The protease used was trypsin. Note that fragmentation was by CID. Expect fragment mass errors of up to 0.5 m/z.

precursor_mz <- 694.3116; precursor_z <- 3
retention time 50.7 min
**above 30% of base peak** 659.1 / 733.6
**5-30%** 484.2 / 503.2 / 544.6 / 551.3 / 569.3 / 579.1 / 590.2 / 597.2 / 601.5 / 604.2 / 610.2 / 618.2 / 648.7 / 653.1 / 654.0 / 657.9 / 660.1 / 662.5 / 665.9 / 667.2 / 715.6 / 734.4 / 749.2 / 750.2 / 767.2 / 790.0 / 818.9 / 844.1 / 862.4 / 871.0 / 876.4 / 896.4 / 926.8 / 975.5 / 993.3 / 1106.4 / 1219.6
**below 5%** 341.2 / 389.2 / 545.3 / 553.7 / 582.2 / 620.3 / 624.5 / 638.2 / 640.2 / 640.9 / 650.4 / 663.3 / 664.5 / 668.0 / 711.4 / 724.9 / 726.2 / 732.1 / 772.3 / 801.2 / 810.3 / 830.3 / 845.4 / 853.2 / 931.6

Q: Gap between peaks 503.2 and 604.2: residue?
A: With a residue mass of 101.0, threonine (T) matches the gap of 101.0.

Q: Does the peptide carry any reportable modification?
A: No reportable modification.

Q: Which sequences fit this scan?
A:
  NSGYDTEPEIIEETNVDR 0.99

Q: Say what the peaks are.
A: {"y7": 862.4, "y11 2+": 657.9, "y5": 604.2, "b14 2+": 790.0, "b10": 1106.4, "b16 2+": 896.4, "b9": 993.3, "y4": 503.2, "b7": 767.2, "y8 or y17-NH3 2+": 975.5, "b11": 1219.6, "b7-NH3": 750.2, "b7-H2O": 749.2, "b10 2+": 553.7, "b6": 638.2, "y14 2+": 830.3, "b6-H2O": 620.3, "y3": 389.2}

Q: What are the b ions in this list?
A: b6, b7, b9, b10, b11, b14 and b16.

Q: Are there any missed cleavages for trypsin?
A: Zero missed sites.

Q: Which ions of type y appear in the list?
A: y3, y4, y5, y7, y11 and y14.